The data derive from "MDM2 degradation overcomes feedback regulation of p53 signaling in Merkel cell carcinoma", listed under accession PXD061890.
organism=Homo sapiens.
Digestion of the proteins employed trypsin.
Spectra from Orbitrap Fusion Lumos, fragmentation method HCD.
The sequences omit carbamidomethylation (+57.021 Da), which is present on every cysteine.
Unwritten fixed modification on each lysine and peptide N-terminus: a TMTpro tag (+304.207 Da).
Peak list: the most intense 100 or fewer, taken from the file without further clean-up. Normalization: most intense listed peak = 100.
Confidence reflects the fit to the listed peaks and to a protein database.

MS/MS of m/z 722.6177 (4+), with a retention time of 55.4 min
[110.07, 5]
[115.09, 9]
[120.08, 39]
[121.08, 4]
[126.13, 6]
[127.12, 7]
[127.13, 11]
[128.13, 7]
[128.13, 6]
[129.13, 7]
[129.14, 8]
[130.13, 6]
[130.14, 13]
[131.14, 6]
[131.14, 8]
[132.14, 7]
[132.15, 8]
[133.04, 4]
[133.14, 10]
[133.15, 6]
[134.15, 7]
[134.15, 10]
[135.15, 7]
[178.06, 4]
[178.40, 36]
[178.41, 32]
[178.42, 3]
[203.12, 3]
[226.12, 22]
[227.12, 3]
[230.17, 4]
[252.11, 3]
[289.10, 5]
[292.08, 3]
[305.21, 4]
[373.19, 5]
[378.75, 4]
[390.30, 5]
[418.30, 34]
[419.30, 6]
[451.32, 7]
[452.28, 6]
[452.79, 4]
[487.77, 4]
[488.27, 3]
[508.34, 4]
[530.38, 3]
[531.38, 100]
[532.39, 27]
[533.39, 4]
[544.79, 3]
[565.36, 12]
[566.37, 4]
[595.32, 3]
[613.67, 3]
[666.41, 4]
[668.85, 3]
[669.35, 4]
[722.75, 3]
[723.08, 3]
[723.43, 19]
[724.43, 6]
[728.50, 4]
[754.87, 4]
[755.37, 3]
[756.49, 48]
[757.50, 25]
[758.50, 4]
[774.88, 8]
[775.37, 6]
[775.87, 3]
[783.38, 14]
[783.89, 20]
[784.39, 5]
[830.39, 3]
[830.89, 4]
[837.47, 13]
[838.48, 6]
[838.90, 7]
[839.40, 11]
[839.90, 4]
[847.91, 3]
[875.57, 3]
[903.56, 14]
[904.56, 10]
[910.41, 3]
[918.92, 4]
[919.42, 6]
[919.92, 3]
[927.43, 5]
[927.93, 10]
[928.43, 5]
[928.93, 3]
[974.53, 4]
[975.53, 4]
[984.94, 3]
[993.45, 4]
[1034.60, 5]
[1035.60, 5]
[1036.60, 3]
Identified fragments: 451.32 (y1), 508.34 (y2), 565.36 (y3), 666.41 (y4), 837.47 (y6), 974.53 (y7), 487.77 (y7++), 544.79 (y8++), 595.32 (y9++), 668.85 (y10++), 754.87 (y12++), 783.38 (y13++), 927.43 (y15++), 418.30 (b1), 531.38 (b2), 756.49 (b4), 903.56 (b5), 1034.60 (b6), 774.88 (y13-NH3++), 838.90 (y14-NH3++), 918.92 (y15-NH3++), 390.30 (a1), 728.50 (a4), 875.57 (a5), 226.12 (int(PQ)), 252.11 (int(NH)), 289.10 (int(CQ)), 292.08 (int(MC)), 373.19 (int(PQF)), 110.07 (Imm-H), 120.08 (Imm-F), 133.04 (Imm-C(cam)), 305.21 (cleaved tag), 126.13 (tag reporter), 127.12 (tag reporter), 127.13 (tag reporter), 128.13 (tag reporter), 128.13 (tag reporter), 129.13 (tag reporter), 129.14 (tag reporter), 130.13 (tag reporter), 130.14 (tag reporter), 131.14 (tag reporter), 131.14 (tag reporter), 132.14 (tag reporter), 132.15 (tag reporter), 133.14 (tag reporter), 133.15 (tag reporter), 134.15 (tag reporter), 134.15 (tag reporter), 135.15 (tag reporter), 121.08 (Imm-F 13C), 227.12 (int(PQ) 13C), 419.30 (b1 13C), 488.27 (y7++ 13C), 532.39 (b2 13C), 533.39 (b2 13C2), 566.37 (y3 13C), 669.35 (y10++ 13C), 755.37 (y12++ 13C), 757.50 (b4 13C), 758.50 (b4 13C2), 775.37 (y13-NH3++ 13C), 775.87 (y13-NH3++ 13C2), 783.89 (y13++ 13C), 784.39 (y13++ 13C2), 838.48 (y6 13C), 839.40 (y14-NH3++ 13C), 839.90 (y14-NH3++ 13C2), 904.56 (b5 13C), 919.42 (y15-NH3++ 13C), 919.92 (y15-NH3++ 13C2), 927.93 (y15++ 13C), 928.43 (y15++ 13C2), 928.93 (y15++ 13C3), 975.53 (y7 13C), 1035.60 (b6 13C), 1036.60 (b6 13C2)
Leading candidate: IIPQFMCQGGDFTNHNGTGGK
How sure: 0.99
Other candidates: -
Modifications: only the fixed ones
Error: +0.5 ppm
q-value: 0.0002
Protein match: Peptidyl-prolyl cis-trans isomerase E (PPIE, Q9UNP9)
Neutral mass: 2886.442 Da